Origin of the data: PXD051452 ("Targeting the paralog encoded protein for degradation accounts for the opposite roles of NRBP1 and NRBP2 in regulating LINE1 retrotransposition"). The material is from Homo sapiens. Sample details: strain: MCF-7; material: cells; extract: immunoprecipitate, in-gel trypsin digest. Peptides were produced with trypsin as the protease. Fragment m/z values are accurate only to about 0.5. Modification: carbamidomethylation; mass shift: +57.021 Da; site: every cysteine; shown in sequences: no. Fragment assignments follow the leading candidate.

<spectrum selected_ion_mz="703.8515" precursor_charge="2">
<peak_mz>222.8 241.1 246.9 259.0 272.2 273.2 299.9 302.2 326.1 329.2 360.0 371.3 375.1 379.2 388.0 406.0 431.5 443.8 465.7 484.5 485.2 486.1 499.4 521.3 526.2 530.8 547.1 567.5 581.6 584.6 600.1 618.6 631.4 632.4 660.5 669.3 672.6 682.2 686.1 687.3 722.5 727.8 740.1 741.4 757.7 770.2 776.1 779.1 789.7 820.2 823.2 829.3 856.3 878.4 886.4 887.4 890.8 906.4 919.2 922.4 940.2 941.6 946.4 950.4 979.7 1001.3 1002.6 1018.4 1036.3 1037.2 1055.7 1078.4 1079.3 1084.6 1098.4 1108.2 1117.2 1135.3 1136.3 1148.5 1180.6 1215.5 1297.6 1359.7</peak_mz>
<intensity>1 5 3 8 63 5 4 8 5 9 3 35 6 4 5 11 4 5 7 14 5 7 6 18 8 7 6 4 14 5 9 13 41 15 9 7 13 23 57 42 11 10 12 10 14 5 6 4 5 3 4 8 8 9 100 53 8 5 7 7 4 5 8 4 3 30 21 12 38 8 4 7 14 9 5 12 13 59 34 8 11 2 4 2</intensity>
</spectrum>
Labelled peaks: 241.1 -> b(2)-H2O | 259.0 -> b(2) | 272.2 -> y(2) | 371.3 -> y(3) | 388.0 -> b(3)-H2O | 406.0 -> b(3) | 443.8 -> y(8)²⁺ | 484.5 -> y(4) | 521.3 -> b(4) | 600.1 -> b(5)-H2O | 618.6 -> y(11)²⁺ | 631.4 -> y(5) | 632.4 -> y(5) isotope | 776.1 -> b(7) | 886.4 -> y(8) | 887.4 -> y(8) isotope | 1001.3 -> y(9) | 1018.4 -> b(9)-H2O | 1036.3 -> b(9) | 1037.2 -> b(9) isotope | 1135.3 -> b(10) | 1136.3 -> b(10) isotope | 1148.5 -> y(10)
Assignment: [Acetyl]-ESFDPSAFLVPR (probable, 85%); else another sequence or form (unlikely, 15%)
Molecular formula: C65H95N15O20 | Explained intensity: 53% | Backbone bonds with an ion: 8 of 11 | Order not fixed by the main ion series: P5-A7, P11-R12